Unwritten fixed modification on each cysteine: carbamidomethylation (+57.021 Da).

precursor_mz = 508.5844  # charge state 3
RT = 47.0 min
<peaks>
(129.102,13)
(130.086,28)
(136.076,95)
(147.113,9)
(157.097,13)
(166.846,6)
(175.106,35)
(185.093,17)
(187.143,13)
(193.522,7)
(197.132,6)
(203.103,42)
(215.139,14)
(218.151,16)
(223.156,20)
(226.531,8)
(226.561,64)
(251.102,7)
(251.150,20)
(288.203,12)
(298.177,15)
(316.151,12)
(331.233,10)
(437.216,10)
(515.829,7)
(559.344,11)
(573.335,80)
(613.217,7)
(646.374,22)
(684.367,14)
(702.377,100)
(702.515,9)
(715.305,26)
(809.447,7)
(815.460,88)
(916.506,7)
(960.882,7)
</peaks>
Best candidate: HIEGYDYSEVIAK
Confidence: very high, 99%
Mods: none; Elemental formula: C69H102N16O23; Theoretical neutral mass: 1522.7304 Da; Backbone bonds with an ion: 8 of 12; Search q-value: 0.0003; Protein: Hydroxylamine reductase (hcp, H9UDV4); Residues: 226-238; Species: Fervidobacterium pennivorans
Annotated peaks: 136.076 = Imm-Y, 130.086 = y1-NH3, 715.305 = b6, 646.374 = y6, 251.150 = b2, 223.156 = a2, 218.151 = y2, 129.102 = y1-H2O, 316.151 = internal SEV, 559.344 = y5, 437.216 = b4, 331.233 = y3, 147.113 = y1, 809.447 = y7
Probably co-isolated: TTIEGVEIR/2 at m/z 509.28, with 203.103 = b2, 288.203 = y2, 573.335 = y5, 702.377 = y6, 815.460 = y7, 916.506 = y8

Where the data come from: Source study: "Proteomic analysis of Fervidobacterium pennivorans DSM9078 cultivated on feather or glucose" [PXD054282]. The sample was prepared from Fervidobacterium pennivorans DSM 9078. Experimental condition: strain: DSM 9078; genome: CP003260. Digestion: trypsin. What were the spectra measured on? Orbitrap Exploris 480.